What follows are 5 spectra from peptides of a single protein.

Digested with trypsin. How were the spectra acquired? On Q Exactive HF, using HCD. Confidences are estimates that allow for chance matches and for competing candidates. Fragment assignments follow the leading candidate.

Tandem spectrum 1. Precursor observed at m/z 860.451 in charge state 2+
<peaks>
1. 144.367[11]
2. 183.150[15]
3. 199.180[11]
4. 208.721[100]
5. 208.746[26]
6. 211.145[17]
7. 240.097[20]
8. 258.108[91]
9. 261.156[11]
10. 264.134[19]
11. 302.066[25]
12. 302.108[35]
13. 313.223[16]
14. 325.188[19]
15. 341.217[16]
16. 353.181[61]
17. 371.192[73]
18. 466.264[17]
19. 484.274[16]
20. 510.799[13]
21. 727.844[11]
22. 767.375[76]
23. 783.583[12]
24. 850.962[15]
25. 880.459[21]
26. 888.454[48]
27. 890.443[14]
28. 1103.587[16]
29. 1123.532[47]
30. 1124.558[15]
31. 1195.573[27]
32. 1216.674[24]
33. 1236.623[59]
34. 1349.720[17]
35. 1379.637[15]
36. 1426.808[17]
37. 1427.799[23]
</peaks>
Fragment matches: b(2) 258.11, y(6) 767.38, b(3) 371.19, b(3)-H2O 353.18, y(10) 1236.62, y(9) 1123.53, y(7) 880.46, b(2)-H2O 240.10, y(11) 1349.72, LP internal 211.15, b(4)-H2O 466.26, IIN internal 341.22, b(4) 484.27, LP-CO internal 183.15, y(2) 261.16
Leading candidate: EQIIINELPYM(+15.99)VNK 0.99

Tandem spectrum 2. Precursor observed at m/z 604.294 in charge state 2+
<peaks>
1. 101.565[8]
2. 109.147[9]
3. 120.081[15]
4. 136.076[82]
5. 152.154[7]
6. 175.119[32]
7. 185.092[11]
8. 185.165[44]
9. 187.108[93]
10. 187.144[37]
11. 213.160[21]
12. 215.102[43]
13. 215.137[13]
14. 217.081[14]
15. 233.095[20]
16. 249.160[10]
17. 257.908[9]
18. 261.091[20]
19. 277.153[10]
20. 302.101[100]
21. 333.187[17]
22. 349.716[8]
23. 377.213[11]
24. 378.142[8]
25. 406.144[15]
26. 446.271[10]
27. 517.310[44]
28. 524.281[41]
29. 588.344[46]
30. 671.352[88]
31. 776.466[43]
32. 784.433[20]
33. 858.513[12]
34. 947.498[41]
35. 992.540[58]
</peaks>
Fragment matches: y(5) 671.35, Y immonium 136.08, y(7) 947.50, y(4) 524.28, y(1) 175.12, y(6) 784.43, b(2) 261.09, a(2) 233.10, b(3)-H2O 406.14, F immonium 120.08, y(3) 377.21
Leading candidate: EMYLFFTTR 0.99

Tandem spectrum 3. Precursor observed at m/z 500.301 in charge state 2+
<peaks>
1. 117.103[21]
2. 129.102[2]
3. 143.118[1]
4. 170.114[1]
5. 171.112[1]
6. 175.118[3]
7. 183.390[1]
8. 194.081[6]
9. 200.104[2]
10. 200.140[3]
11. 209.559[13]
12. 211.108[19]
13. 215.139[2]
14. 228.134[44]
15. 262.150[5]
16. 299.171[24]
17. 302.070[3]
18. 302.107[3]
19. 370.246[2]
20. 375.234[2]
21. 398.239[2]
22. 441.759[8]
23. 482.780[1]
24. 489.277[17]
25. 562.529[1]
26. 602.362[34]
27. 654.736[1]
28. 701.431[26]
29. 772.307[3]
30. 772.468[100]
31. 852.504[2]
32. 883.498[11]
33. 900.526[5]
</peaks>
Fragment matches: y(7) 772.47, b(2) 228.13, y(5) 602.36, y(6) 701.43, b(3) 299.17, b(2)-NH3 211.11, y(4) 489.28, y(8)-NH3 883.50, y(8)-H2O(2+) 441.76, y(2) 262.15, y(8) 900.53, y(1) 175.12, a(2) 200.14, y(3) 375.23, a(4) 370.25, b(4) 398.24, QA internal 200.10, AV internal 171.11, AV-CO internal 143.12
Leading candidate: VQAVINISR 0.99

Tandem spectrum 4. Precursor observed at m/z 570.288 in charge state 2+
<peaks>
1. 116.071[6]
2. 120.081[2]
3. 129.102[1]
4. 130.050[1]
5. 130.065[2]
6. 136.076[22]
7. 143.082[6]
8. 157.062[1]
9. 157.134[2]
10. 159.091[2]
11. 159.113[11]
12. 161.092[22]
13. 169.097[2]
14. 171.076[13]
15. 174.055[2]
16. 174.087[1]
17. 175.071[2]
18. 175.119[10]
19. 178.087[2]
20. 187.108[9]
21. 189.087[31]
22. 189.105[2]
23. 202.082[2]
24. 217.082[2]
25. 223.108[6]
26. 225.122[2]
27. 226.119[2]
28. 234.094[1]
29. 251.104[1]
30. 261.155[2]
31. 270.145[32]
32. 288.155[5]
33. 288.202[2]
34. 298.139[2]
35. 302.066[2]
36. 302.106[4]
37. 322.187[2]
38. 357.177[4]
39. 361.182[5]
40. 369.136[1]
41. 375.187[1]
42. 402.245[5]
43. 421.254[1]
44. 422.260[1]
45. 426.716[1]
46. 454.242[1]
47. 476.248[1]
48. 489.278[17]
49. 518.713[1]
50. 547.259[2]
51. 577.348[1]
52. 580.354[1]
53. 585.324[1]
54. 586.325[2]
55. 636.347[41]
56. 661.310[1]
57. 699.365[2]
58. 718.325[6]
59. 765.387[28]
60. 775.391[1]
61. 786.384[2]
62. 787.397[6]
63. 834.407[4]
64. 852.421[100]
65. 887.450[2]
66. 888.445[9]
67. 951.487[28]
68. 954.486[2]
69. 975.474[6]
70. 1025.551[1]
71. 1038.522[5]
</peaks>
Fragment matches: y(7) 852.42, y(5) 636.35, b(3)-H2O 270.15, b(2) 189.09, y(6) 765.39, y(8) 951.49, a(2) 161.09, y(4) 489.28, b(2)-H2O 171.08, SV-CO internal 159.11, y(1) 175.12, SV internal 187.11, b(3) 288.16, y(3) 402.25, y(9) 1038.52, y(7)-H2O 834.41, b(4)-H2O 357.18, SE internal 217.08, SN internal 202.08, F immonium 120.08, y(2) 288.20, SV-H2O internal 169.10, SN-CO internal 174.09, b(4) 375.19, y(8)(2+) 476.25, y(7)(2+) 426.72
Leading candidate: TSVSEFSNIR 0.99

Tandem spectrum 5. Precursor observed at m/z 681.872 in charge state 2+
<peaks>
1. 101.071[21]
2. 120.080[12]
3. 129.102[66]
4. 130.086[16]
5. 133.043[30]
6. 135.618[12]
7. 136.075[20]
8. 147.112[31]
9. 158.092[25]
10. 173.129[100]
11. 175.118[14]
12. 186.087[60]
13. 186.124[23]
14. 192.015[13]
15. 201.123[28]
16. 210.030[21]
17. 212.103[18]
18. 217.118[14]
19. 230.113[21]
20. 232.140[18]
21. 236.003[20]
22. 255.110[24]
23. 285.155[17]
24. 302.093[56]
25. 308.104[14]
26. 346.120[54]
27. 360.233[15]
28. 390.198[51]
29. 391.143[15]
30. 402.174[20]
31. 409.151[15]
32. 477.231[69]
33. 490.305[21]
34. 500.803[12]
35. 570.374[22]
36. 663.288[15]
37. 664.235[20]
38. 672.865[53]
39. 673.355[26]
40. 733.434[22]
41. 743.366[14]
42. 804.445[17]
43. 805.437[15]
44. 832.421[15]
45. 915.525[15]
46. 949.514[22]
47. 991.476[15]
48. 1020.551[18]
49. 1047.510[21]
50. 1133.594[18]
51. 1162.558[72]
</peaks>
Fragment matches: precursor-H2O(2+) 672.87, precursor-NH3(2+) 673.36, y(1)-NH3 158.09, y(8) 949.51, y(5) 570.37, y(6) 733.43, b(2) 230.11, a(1) 101.07, Y immonium 136.08, y(9) 1020.55, b(2)-H2O 212.10, y(2) 232.14, y(3) 360.23, y(1) 175.12
Leading candidate: QTLASEYPIKGR 0.99

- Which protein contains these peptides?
  DNA gyrase subunit A (gyrA, A0A3S6QLM6, Liquorilactobacillus hordei).

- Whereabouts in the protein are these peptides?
  EQIIINELPYMVNK (256-269), VQAVINISR (597-605), EMYLFFTTR (611-619), TSVSEFSNIR (626-635), QTLASEYPIKGR (723-734).

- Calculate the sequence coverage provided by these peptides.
  That is 54 of 822 residues, so 7%.